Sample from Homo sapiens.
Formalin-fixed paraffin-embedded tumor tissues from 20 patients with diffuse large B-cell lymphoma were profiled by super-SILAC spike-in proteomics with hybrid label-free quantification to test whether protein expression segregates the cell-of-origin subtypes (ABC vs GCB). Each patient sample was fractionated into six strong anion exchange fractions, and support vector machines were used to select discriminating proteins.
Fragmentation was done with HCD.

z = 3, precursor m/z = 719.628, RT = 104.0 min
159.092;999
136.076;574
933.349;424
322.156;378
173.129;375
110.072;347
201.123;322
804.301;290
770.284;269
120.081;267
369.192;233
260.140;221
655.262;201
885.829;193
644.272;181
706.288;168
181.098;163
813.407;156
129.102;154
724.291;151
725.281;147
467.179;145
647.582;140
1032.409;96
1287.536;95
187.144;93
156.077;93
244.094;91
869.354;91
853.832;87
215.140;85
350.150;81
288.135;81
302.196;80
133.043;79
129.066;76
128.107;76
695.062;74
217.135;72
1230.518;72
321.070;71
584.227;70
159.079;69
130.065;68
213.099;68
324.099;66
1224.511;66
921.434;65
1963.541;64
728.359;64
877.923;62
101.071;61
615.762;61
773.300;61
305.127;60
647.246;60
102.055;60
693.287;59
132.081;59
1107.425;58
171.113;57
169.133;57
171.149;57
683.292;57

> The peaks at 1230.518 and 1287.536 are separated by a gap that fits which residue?
The observed gap, 57.018, agrees with the residue mass of glycine (G), 57.021.

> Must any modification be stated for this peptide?
Yes, report carbamidomethylation on C5, carbamidomethylation on C6 and oxidation on M16.

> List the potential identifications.
VTWYC(+57.02)C(+57.02)GPTVYDASHM(+15.99)GH - secure

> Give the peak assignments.
- 159.092: Imm-W
- 136.076: Imm-Y
- 933.349: y8
- 322.156: internal WY-CO
- 173.129: a2
- 110.072: Imm-H
- 201.123: b2
- 804.301: y14++
- 770.284: y7
- 369.192: b3-H2O
- 260.140: internal TW-CO
- 655.262: y6
- 885.829: y15++
- 644.272: y12++
- 706.288: y7-CH4SO
- 724.291: y13++
- 467.179: y8++
- 1032.409: y9
- 1287.536: y12
- 156.077: y1
- 869.354: y8-CH4SO
- 853.832: y15-CH4SO++
- 350.150: internal WY
- 288.135: internal TW
- 133.043: Imm-C(cam)
- 1230.518: y11
- 321.070: internal C(+57.02)C(+57.02)
- 584.227: y5
- 213.099: y2
- 324.099: internal YC(+57.02)
- 1224.511: b10
- 615.762: y11++
- 1107.425: b9-H2O